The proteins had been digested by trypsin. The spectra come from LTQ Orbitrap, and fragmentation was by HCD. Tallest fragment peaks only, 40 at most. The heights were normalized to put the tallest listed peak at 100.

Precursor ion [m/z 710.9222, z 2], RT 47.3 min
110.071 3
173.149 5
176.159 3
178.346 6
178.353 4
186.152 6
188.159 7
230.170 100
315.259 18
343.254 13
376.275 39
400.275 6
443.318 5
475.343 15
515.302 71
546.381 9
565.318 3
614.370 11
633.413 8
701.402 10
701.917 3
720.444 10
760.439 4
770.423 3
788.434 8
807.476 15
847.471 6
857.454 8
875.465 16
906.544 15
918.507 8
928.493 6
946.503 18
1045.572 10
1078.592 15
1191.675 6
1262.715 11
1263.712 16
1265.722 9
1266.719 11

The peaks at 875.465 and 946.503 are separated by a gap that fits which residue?
The spacing comes out at 71.038. That corresponds to alanine (A), residue mass 71.037.

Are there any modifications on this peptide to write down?
Yes, this peptide carries a TMT 6/10/11-plex tag on the N-terminus and a TMT 6/10/11-plex tag on K10.

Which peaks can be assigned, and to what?
376.28 y1 +K[TMT6plex] | 475.34 y2 +V | 546.38 y3 +A | 633.41 y4 +S | 720.44 y5 +S | 807.48 y6 +S | 906.54 y7 +V | 1078.59 y9 +GD | 343.25 b1 +[TMT6plex]-I | 400.28 b2 +G | 515.30 b3 +D | 614.37 b4 +V | 701.40 b5 +S | 788.43 b6 +S | 875.47 b7 +S | 946.50 b8 +A | 1045.57 b9 +V | 770.42 b6-18 | 857.45 b7-18 | 928.49 b8-18 | 315.26 a1 | 760.44 a6 | 847.47 a7 | 918.51 a8 | 701.92 parent-18^2+ | 230.17 cleaved tag

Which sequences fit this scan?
{"[TMT6plex]-IGDVSSSAVK[TMT6plex]": "99%"}